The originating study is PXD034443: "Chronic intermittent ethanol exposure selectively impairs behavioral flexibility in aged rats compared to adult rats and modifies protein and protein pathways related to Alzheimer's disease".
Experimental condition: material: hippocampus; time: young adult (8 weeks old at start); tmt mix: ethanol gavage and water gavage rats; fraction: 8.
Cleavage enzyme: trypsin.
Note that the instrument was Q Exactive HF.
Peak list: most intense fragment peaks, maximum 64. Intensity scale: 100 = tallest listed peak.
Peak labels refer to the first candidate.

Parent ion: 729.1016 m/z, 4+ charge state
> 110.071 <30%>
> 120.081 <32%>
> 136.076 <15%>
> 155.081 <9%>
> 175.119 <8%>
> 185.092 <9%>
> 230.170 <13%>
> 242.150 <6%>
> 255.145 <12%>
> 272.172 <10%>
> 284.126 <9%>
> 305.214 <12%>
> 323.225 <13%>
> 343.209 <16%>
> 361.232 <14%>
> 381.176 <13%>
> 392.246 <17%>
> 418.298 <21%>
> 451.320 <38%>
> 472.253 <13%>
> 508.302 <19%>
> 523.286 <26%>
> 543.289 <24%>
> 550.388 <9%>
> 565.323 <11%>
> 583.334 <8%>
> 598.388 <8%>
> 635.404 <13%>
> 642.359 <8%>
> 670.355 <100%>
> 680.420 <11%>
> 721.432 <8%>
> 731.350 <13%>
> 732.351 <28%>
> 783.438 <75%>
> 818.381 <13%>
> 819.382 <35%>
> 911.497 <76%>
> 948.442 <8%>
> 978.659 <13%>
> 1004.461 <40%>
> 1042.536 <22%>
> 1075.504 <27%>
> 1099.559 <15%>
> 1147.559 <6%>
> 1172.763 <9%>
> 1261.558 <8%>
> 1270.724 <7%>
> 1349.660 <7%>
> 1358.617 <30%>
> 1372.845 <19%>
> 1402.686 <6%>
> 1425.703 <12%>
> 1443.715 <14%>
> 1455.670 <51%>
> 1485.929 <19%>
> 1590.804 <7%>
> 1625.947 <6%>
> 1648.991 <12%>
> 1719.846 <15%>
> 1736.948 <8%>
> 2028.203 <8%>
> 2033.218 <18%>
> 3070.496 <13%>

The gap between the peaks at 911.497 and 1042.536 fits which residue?
Observed difference: 131.039. Matching residue: methionine (M). Residue mass: 131.040.

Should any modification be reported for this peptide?
Yes, the peptide bears a TMTpro tag on the N-terminus.

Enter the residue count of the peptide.
It has 27 residues.

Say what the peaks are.
175.119 = y1, 272.172 = y2, 343.209 = y3, 472.253 = y4, 543.289 = y5, 731.350 = y7, 818.381 = y8, 392.246 = b1, 523.286 = b2, 670.355 = b3, 783.438 = b4, 911.497 = b5, 1042.536 = b6, 1099.559 = b7, 255.145 = y2-NH3, 642.359 = a3, 155.081 = int. GP, 242.150 = int. LQ, 284.126 = int. PGE, 381.176 = int. PPGE, 120.081 = imm(F), 305.214 = cleaved tag

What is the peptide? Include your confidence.
[TMTpro]-SMFLQMGTTTGPPGEAGGASGMAEAPR
Est. probability: 0.99
Next best: -

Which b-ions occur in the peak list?
b1, b2, b3, b4, b5, b6 and b7.

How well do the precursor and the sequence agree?
The mass error is -0.6 ppm, as the calculated m/z is 729.1021.

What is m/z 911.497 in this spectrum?
mz=911.497; ion=b5; description=the first 5 residues (SMFLQ), charge 1+